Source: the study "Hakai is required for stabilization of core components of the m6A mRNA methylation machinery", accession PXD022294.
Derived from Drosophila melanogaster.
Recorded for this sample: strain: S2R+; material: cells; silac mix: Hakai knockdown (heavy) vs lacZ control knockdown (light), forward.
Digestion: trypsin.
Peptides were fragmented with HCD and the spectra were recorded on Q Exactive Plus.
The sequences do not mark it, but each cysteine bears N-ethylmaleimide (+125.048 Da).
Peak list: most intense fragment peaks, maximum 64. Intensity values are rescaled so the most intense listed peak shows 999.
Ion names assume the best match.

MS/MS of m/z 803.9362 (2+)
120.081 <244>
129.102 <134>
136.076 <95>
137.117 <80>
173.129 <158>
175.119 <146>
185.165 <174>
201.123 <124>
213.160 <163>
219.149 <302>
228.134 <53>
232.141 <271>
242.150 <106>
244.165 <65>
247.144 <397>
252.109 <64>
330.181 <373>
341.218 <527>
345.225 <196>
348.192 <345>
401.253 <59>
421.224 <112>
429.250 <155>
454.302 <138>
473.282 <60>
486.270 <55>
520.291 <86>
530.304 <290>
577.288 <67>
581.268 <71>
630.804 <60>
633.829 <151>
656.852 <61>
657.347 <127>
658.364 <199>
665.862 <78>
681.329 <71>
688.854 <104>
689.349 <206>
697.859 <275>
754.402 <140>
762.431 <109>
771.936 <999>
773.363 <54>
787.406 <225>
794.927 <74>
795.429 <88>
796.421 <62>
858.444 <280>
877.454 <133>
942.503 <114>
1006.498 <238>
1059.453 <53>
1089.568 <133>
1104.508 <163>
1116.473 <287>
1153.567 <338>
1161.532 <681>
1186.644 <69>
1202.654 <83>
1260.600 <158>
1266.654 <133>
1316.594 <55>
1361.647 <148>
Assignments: 175.119 y1; 421.224 y3; 520.291 y4; 762.431 y6; 877.454 y7; 1006.498 y8; 1153.567 y9; 577.288 y9 2+; 1266.654 y10; 633.829 y10 2+; 697.859 y11 2+; 754.402 y12 2+; 213.160 b2; 341.218 b3; 454.302 b4; 1186.644 b10; 942.503 y8-CH4SO; 1089.568 y9-CH4SO; 1202.654 y10-CH4SO; 665.862 y11-CH4SO 2+; 688.854 y11-H2O 2+; 689.349 y11-NH3 2+; 185.165 a2; 771.936 precursor-CH4SO 2+; 794.927 precursor-H2O 2+; 795.429 precursor-NH3 2+; 120.081 imm. F
Top candidate: VLQLFEDNKVVM(+15.99)R, near certain
Monoisotopic mass: 1605.8549 Da
Precursor mass error: +1.9 ppm
Explained intensity: 45%
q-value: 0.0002
Precursor neutral mass: 1605.858 Da